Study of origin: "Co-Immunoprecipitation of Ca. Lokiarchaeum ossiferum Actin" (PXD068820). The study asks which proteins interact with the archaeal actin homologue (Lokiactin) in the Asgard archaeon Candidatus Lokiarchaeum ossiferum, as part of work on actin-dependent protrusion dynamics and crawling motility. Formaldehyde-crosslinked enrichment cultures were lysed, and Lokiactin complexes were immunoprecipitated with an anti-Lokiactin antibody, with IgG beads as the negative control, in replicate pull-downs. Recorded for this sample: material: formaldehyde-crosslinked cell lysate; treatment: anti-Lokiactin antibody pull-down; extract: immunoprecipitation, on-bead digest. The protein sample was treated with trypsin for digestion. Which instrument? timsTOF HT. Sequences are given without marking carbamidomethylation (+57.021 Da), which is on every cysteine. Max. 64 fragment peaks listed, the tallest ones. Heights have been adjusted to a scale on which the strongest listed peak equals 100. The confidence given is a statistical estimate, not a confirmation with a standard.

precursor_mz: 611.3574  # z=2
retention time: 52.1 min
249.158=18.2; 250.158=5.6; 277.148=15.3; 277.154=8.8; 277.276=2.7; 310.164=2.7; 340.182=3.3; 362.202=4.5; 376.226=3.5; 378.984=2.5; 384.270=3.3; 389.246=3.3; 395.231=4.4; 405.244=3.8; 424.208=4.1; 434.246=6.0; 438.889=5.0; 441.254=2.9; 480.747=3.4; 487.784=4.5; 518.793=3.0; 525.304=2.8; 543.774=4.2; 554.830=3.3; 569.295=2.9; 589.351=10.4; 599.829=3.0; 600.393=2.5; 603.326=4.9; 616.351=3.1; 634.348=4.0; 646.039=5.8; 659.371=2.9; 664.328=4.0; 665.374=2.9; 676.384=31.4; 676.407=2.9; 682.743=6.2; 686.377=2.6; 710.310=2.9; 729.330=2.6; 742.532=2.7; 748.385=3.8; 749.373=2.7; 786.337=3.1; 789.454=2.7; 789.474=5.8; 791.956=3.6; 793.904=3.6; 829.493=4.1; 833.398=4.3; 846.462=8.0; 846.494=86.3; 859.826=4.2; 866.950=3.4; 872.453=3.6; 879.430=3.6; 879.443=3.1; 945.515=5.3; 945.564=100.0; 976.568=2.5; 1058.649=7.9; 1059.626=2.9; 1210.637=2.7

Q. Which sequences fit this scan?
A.
1. YIVGISLESLK | very high

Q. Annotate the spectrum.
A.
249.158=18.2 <a2>; 250.158=5.6 <none>; 277.148=15.3 <none>; 277.154=8.8 <b2>; 277.276=2.7 <none>; 310.164=2.7 <none>; 340.182=3.3 <none>; 362.202=4.5 <none>; 376.226=3.5 <b3>; 378.984=2.5 <none>; 384.270=3.3 <none>; 389.246=3.3 <none>; 395.231=4.4 <none>; 405.244=3.8 <none>; 424.208=4.1 <none>; 434.246=6.0 <none>; 438.889=5.0 <none>; 441.254=2.9 <none>; 480.747=3.4 <none>; 487.784=4.5 <none>; 518.793=3.0 <none>; 525.304=2.8 <none>; 543.774=4.2 <none>; 554.830=3.3 <none>; 569.295=2.9 <none>; 589.351=10.4 <y5>; 599.829=3.0 <none>; 600.393=2.5 <none>; 603.326=4.9 <none>; 616.351=3.1 <none>; 634.348=4.0 <none>; 646.039=5.8 <none>; 659.371=2.9 <y6-NH3>; 664.328=4.0 <none>; 665.374=2.9 <none>; 676.384=31.4 <y6>; 676.407=2.9 <none>; 682.743=6.2 <none>; 686.377=2.6 <none>; 710.310=2.9 <none>; 729.330=2.6 <none>; 742.532=2.7 <none>; 748.385=3.8 <none>; 749.373=2.7 <none>; 786.337=3.1 <none>; 789.454=2.7 <none>; 789.474=5.8 <y7>; 791.956=3.6 <none>; 793.904=3.6 <none>; 829.493=4.1 <none>; 833.398=4.3 <none>; 846.462=8.0 <none>; 846.494=86.3 <y8>; 859.826=4.2 <none>; 866.950=3.4 <none>; 872.453=3.6 <none>; 879.430=3.6 <none>; 879.443=3.1 <none>; 945.515=5.3 <none>; 945.564=100.0 <y9>; 976.568=2.5 <none>; 1058.649=7.9 <y10>; 1059.626=2.9 <none>; 1210.637=2.7 <none>

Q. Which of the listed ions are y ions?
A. y5, y6, y7, y8, y9 and y10.